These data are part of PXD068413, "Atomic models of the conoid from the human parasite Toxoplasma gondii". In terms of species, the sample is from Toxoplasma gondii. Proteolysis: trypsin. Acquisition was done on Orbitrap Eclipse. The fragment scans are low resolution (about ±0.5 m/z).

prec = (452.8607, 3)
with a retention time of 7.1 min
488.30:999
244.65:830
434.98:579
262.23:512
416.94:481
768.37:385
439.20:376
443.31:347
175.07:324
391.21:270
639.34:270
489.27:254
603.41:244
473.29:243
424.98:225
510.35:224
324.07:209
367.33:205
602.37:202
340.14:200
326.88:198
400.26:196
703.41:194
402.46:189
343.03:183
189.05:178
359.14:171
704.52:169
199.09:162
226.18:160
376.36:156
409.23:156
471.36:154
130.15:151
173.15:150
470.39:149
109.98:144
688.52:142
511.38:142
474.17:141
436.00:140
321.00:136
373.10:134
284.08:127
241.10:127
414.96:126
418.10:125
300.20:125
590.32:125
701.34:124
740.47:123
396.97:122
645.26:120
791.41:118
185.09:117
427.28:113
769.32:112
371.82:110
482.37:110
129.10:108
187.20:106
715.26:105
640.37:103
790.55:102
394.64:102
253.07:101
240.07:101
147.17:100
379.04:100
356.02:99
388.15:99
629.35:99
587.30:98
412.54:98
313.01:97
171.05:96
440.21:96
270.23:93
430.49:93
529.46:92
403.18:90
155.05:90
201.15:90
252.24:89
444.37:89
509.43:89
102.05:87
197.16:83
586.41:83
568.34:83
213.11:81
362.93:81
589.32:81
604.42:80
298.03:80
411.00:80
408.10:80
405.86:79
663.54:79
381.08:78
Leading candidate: DAHDAEETPESR, probability 0.99
Formula: C53H81N17O25
Calculated mass: 1355.5590 Da
Precursor error: +1.0 ppm
Cleavages seen: 8 of 11
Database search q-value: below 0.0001
Source protein: Spindle assembly abnormal protein 6 N-terminal domain-containing protein (TGME49_306430, S8F1W0)
Position in protein: 82-93
Organism: Toxoplasma gondii
Residues whose order the peaks leave open: D1-A2, H3-D4, A5-E6
Identified fragments: y4 at 488.30 | y4^2+ at 244.65 | b8^2+ at 434.98 | y2 at 262.23 | b7 at 768.37 | b4 at 439.20 | y1 at 175.07 | y3 at 391.21 | b6 at 639.34 | y4 isotope at 489.27 | b7 isotope at 769.32 | b2 at 187.20 | b6 isotope at 640.37 | b4 isotope at 440.21 | y5 at 589.32